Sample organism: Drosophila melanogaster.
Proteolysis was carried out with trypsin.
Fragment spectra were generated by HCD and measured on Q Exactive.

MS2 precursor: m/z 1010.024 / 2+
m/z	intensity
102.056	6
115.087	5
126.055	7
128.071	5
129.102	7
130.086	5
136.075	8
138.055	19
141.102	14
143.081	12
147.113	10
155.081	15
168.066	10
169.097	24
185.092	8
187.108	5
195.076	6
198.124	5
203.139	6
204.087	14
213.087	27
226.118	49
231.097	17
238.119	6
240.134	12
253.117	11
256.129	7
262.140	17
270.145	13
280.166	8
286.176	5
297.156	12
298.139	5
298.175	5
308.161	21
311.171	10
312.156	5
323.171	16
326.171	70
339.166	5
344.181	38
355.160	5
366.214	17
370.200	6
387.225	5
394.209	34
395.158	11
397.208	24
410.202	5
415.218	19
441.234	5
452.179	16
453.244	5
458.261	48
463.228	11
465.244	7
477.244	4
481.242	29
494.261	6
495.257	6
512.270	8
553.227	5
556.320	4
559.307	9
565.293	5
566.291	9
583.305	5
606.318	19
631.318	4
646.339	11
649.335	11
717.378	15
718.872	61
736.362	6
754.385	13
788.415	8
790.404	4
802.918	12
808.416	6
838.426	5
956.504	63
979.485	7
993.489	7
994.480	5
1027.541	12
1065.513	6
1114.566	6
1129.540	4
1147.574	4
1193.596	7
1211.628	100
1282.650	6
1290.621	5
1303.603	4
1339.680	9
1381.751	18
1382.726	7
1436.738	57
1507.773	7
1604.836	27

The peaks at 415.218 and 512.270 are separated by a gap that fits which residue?
The residue mass of proline (P) is 97.053, which matches the gap of 97.052.

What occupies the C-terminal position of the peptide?
Lysine (K).

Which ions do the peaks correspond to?
102.056  a1
115.087  internal-AA-CO
129.102  y1-H2O
130.086  y1-NH3
141.102  internal-AP-CO
143.081  internal-AA
147.113  y1
155.081  internal-PG
169.097  internal-AP
185.092  internal-PS
213.087  b2-H2O
226.118  internal-APG
231.097  b2
238.119  internal-APS-H2O
240.134  internal-APA
256.129  internal-APS
262.140  y2
280.166  internal-TPV-H2O
286.176  internal-TLA
297.156  internal-APGA
298.175  internal-TPV
311.171  internal-APAA
312.156  internal-PVD
323.171  internal-PAPG
326.171  b3-H2O
344.181  b3
387.225  a4
394.209  internal-PAPGA
397.208  b4-H2O
410.202  internal-PGAPS
415.218  b4
441.234  y4-NH3
458.261  y4
481.242  internal-PGAPSA
494.261  b5-H2O
495.257  internal-PSAPAA
512.270  b5
559.307  y5
565.293  b6-H2O
583.305  b6
606.318  y13++
646.339  y6
717.378  y7
718.872  y16++
754.385  y17++
788.415  y8
790.404  b9-H2O
802.918  y18++
808.416  b9
956.504  y10
1027.541  y11
1114.566  y12
1211.628  y13
1339.680  y15
1436.738  y16
1507.773  y17
1604.836  y18

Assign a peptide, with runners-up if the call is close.
ETLAPAPGAPSAPAAASTPVDK
P(correct): 99%